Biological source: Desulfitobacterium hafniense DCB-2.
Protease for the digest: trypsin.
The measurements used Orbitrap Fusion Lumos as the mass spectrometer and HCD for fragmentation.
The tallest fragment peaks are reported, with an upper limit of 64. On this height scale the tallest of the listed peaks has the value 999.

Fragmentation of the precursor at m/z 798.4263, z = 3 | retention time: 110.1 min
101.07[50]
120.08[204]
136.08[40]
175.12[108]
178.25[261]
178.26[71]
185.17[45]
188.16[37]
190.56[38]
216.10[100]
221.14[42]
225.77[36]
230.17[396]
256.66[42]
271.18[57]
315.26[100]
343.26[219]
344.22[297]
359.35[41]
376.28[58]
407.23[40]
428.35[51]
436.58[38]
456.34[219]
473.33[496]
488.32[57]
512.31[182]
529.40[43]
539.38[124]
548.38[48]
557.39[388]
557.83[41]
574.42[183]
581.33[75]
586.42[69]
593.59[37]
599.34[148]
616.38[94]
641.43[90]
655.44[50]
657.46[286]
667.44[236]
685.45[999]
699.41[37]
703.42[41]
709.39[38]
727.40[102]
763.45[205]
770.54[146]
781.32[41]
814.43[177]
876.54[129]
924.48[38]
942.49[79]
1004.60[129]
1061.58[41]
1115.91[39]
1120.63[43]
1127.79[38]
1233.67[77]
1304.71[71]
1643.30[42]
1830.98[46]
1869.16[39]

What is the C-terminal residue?
Arginine, i.e. R.

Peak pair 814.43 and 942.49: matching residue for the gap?
The residue mass of glutamine (Q) is 128.06, which matches the gap of 128.06.

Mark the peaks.
ion	m/z
y1	175.12
y4	488.32
y5	616.38
y6	763.45
y7	876.54
y8	1004.60
y10	1233.67
y11	1304.71
b1	344.22
b3	512.31
b4	599.34
b5	727.40
b6	814.43
b7	942.49
y2-NH3	271.18
b4-H2O	581.33
b5-H2O	709.39
b7-H2O	924.48
a5	699.41
immonium Q	101.07
immonium F	120.08
whole tag	230.17

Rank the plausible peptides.
(+229.16)-NPASQSQFANDQLFQSLLR
Probability: 0.99

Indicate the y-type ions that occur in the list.
y1, y4, y5, y6, y7, y8, y10 and y11.